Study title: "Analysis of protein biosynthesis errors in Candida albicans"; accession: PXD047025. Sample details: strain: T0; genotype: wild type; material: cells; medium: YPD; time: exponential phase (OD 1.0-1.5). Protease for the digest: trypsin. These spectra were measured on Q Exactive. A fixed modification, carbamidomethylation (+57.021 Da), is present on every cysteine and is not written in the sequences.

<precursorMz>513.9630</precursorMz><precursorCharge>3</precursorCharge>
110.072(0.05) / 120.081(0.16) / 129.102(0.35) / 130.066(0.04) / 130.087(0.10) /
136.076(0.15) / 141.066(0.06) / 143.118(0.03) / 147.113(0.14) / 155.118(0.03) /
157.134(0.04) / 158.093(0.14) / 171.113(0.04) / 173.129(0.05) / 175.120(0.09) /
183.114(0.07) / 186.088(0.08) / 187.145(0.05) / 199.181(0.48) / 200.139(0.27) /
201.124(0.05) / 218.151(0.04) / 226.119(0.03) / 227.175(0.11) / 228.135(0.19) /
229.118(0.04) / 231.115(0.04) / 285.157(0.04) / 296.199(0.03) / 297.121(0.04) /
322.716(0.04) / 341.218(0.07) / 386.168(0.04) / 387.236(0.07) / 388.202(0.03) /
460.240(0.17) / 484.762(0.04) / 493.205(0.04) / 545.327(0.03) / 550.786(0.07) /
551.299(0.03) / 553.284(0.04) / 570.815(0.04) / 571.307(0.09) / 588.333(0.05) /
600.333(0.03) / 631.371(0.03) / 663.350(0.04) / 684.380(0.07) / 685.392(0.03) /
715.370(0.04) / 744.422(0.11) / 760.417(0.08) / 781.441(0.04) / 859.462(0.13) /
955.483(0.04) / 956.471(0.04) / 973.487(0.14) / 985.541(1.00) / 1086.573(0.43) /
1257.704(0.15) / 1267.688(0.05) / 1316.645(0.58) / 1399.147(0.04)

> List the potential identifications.
* LLNILNDGVKPSEK | firm

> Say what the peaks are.
m/z 129.102: y1-H2O
m/z 130.066: y2-NH3^2
m/z 130.087: y1-NH3
m/z 147.113: y1
m/z 199.181: a2
m/z 227.175: b2
m/z 341.218: b3
m/z 386.168: NDGV internal
m/z 460.240: y4
m/z 571.307: y5-NH3
m/z 588.333: y5
m/z 600.333: y11^2
m/z 744.422: y7
m/z 955.483: y9-H2O
m/z 956.471: y9-NH3
m/z 973.487: y9
m/z 1086.573: y10

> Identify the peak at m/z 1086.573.
What appears at m/z 1086.573 is y10, namely the last 10 residues (LNDGVKPSEK), charge 1+.

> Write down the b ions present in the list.
b2 and b3.